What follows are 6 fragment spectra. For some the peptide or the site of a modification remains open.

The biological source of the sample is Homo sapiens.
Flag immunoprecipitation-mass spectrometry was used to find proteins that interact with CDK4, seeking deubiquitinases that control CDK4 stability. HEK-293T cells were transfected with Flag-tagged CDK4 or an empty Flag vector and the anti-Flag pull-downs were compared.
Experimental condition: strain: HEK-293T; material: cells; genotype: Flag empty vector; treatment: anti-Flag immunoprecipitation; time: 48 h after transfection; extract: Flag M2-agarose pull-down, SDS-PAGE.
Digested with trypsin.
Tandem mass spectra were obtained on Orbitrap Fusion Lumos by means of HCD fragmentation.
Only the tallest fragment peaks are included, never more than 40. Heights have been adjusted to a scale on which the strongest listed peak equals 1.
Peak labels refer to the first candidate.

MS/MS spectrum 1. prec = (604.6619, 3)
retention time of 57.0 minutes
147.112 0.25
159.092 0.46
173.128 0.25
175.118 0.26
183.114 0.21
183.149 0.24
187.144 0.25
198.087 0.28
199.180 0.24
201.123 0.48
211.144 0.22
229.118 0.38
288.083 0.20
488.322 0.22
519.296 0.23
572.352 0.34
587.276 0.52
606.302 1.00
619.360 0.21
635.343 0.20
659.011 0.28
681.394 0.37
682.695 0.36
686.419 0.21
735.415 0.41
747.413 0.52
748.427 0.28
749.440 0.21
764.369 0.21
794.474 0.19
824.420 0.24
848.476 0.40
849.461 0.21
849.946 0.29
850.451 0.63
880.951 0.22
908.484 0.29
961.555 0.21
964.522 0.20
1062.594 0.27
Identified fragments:
175.118  y1 +R
488.322  y4 +SLL
619.360  y5 +M
747.413  y7 +GA
848.476  y8 +T
961.555  y9 +L
1062.594  y10 +T
849.946  y15^2
229.118  b2 +ID
964.522  b8
201.123  a2
Matches: {"IDDVLH[Carbamidomethyl]TLTGAMSLLR": "45%", "IDD[Carbamidomethyl]VLHTLTGAMSLLR": "25%", "another sequence or form": "30%"}

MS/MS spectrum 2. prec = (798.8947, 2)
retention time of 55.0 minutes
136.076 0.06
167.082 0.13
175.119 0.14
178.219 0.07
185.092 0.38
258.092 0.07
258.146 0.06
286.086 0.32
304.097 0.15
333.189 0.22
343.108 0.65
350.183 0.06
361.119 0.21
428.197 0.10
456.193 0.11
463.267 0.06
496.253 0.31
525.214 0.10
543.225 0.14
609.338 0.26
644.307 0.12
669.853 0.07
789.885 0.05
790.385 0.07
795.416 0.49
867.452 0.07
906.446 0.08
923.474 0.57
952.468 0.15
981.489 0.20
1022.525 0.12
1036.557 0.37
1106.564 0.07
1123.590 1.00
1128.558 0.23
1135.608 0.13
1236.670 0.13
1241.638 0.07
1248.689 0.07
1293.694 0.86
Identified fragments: none made
Matches: no confident match

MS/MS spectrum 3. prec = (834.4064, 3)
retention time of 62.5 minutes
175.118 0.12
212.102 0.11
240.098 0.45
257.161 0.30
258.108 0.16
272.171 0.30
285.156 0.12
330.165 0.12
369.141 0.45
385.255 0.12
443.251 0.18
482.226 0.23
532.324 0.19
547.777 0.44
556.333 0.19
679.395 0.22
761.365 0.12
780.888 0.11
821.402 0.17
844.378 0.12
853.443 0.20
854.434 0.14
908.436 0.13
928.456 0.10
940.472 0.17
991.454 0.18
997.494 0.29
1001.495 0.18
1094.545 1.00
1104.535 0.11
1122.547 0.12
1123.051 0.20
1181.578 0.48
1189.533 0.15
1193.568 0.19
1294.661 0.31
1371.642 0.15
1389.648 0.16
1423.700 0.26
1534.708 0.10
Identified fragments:
175.118  y1 +R
272.171  y2 +P
385.255  y3 +L
532.324  y4 +F
679.395  y5 +F
853.443  y6 +C[Propionamide]
940.472  y7 +S
997.494  y8 +G
1094.545  y9 +P
547.777  y9^2
1181.578  y10 +S
1294.661  y11 +L
1423.700  y12 +E
780.888  y13^2 +H
1001.495  y16^2 +FFF
1122.547  y18^2 +EL
258.108  b2 +EQ
240.098  b2-H2O
369.141  b3-H2O
482.226  b4-H2O
1189.533  b9-H2O
1389.648  b11-H2O
330.165  int. ELS
1123.051  y18^2 13C
Matches: {"EQELFFFHELSPGSC[Propionamide]FFLPR": "90%"}

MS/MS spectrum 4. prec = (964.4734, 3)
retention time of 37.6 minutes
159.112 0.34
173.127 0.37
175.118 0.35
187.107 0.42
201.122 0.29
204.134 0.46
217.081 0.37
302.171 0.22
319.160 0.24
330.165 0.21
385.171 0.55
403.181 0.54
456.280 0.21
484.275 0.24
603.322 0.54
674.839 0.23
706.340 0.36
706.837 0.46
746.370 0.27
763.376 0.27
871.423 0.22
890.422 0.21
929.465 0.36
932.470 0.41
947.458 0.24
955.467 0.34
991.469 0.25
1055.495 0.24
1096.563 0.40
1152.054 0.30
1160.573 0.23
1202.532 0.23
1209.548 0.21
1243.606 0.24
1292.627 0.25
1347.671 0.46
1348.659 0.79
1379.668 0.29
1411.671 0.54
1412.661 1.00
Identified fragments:
746.370  y6
890.422  y8 +GS
991.469  y9 +T
1292.627  y12 +STL
1379.668  y13 +S
1152.054  y23^2
201.122  b2 +SL
1243.606  y25-NH3^2
173.127  a2
Matches: {"SLM[Carbamidomethyl]SISNAGSGLLSHSSTLTGSPIMEEK": "35%", "another sequence or form": "65%"}

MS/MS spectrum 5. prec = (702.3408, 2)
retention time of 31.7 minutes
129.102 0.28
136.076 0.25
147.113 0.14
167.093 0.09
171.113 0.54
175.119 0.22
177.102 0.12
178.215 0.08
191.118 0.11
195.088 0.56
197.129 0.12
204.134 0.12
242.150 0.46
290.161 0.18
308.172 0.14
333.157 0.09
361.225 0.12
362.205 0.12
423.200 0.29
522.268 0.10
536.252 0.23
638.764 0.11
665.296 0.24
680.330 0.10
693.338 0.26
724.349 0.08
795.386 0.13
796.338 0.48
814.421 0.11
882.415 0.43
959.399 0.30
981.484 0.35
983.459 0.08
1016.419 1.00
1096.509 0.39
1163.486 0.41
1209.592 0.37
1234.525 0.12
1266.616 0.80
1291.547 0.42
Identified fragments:
175.119  y1 +R
724.349  y5
795.386  y6 +A
882.415  y7 +S
981.484  y8 +V
1096.509  y9 +D
1209.592  y10 +L
1266.616  y11 +G
195.088  b2 +HG
308.172  b3 +L
423.200  b4 +D
522.268  b5 +V
290.161  b3-H2O
167.093  a2
693.338  prec-H2O^2
171.113  int. GL
Matches: {"HGLDVSAC[Carbamidomethyl]E[Methyl]VFR": "85%", "another sequence or form": "15%"}

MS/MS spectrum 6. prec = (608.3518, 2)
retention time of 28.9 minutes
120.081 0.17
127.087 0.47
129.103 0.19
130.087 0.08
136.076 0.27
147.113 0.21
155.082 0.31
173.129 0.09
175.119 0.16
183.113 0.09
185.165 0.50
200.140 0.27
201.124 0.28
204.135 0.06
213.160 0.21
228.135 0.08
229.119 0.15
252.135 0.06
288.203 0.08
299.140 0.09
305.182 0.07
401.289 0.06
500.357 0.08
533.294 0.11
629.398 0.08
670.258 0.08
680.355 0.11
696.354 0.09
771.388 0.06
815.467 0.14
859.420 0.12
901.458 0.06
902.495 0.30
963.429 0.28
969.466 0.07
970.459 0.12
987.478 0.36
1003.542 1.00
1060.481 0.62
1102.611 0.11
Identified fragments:
175.119  y1 +R
288.203  y2 +I
401.289  y3 +I
500.357  y4 +V
629.398  y5 +E
815.467  y6 +E[Carbamidomethyl]
902.495  y7 +S
1003.542  y8 +T
1102.611  y9 +V
213.160  b2 +IV
185.165  a2
Matches: {"IVTSE[Carbamidomethyl]EVIIR": "70%", "another sequence or form": "30%"}